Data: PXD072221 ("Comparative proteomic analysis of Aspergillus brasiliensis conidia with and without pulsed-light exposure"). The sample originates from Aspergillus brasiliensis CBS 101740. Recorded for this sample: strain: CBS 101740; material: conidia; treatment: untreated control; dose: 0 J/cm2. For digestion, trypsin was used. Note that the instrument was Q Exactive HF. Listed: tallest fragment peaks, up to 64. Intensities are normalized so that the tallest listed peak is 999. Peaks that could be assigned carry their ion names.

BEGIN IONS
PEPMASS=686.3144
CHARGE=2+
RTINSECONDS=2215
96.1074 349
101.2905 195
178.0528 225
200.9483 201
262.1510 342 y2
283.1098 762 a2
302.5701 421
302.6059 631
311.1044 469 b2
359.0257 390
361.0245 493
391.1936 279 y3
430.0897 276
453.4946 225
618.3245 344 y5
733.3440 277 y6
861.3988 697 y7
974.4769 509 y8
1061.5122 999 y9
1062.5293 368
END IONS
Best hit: M[Oxidation]YSLQDNIESR
Certainty: 0.99
Other contenders: -
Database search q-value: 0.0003
Protein match: Nephrocystin 3-like N-terminal domain-containing protein (ASPBRDRAFT_162737, A0A1L9U5M6)
Organism: Aspergillus brasiliensis
Observed mass: 1370.614 Da